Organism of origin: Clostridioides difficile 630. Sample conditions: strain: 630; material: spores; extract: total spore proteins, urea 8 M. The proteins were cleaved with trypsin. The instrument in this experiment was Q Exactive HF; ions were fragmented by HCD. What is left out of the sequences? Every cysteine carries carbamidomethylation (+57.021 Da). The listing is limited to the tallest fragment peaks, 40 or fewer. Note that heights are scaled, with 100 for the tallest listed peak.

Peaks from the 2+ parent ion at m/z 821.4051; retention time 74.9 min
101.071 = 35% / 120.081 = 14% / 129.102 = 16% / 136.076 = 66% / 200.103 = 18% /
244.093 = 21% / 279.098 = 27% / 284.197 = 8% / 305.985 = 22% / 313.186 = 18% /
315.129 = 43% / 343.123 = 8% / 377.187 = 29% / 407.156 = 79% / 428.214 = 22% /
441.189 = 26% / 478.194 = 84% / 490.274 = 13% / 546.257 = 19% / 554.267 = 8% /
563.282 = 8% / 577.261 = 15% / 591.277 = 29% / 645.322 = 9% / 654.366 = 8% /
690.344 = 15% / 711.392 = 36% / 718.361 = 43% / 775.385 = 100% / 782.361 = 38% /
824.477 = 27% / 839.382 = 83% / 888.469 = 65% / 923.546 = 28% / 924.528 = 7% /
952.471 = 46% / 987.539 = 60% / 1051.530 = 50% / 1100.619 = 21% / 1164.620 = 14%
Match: YDQAIVIGPMIM(ox)M(ox)K (confidence 0.98)
Chemical formula: C72H120N16O21S3 | Explained intensity: 82% | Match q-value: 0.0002 | Species: Clostridioides difficile | Neutral mass: 1640.796 Da
Annotation: 554.267: y4; 782.361: y6; 839.382: y7; 952.471: y8; 1051.530: y9; 1164.620: y10; 279.098: b2; 407.156: b3; 478.194: b4; 591.277: b5; 690.344: b6; 129.102: y1-H2O; 377.187: y3-CH4SO; 718.361: y6-CH4SO; 775.385: y7-CH4SO; 888.469: y8-CH4SO; 987.539: y9-CH4SO; 1100.619: y10-CH4SO; 563.282: a5; 200.103: internal-QA; 244.093: internal-DQ; 284.197: internal-AIV; 313.186: internal-QAI; 315.129: internal-DQA; 428.214: internal-DQAI; 101.071: immonium Q; 136.076: immonium Y